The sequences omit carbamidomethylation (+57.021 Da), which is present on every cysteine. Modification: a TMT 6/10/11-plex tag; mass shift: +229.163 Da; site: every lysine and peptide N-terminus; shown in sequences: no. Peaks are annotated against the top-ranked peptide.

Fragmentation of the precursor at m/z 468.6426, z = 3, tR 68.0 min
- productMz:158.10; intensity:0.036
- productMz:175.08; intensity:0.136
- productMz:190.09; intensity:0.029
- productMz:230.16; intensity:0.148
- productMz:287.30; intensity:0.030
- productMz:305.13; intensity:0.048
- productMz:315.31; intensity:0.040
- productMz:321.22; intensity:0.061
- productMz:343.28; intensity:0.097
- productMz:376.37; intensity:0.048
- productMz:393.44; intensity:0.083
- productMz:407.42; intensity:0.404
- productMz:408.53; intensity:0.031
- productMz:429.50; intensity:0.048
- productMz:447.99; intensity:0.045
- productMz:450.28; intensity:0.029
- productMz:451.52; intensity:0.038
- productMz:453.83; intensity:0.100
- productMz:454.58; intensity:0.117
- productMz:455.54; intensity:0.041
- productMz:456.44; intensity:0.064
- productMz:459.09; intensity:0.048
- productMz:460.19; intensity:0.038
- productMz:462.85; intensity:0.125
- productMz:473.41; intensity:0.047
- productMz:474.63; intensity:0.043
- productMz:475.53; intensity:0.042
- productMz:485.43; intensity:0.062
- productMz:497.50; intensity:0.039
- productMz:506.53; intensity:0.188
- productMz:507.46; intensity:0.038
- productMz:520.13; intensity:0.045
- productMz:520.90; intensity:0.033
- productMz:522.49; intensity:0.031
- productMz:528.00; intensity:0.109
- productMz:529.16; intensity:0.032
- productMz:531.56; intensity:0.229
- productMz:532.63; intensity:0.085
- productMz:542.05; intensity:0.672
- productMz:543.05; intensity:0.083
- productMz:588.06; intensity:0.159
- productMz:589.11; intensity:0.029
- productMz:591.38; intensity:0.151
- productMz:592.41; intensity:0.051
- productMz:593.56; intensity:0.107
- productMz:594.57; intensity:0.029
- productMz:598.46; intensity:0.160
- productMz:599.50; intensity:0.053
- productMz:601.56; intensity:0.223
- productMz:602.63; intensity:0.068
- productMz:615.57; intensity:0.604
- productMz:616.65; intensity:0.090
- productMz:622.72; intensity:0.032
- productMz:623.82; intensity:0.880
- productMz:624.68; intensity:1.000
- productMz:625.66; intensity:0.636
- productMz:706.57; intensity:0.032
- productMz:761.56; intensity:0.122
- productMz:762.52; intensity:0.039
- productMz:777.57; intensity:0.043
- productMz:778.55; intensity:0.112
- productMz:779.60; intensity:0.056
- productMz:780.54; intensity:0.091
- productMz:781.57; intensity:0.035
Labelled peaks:
175.08,y1
393.44,y3
591.38,y5
531.56,y7 2+
343.28,b1
456.44,b2
407.42,b3 2+
506.53,b5 2+
542.05,b6 2+
615.57,b7 2+
315.31,a1
462.85,parent-H2O 3+
592.41,y5 isotope
Shortlist:
#1 LLKPTAFR	near certain, 99%
PTMs: only the fixed ones; Chemical formula: C61[13C]8H116N14[15N]2O14; Monoisotopic mass: 1402.9066 Da; Share of listed intensity explained: 34%; Bonds covered: 6 of 7; Precursor neutral mass: 1402.906 Da; Residues the ladder does not order: P4-T5

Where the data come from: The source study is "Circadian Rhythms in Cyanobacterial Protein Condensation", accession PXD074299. The sample was obtained from Synechococcus elongatus PCC 7942 = FACHB-805. Experimental condition: strain: PCC 7942; time: dusk; extract: insoluble pellet fraction. The enzyme used for digestion was trypsin. Fragmentation: CID; instrument: Orbitrap Fusion Lumos. Fragments were measured at unit resolution, so match them within 0.5 m/z.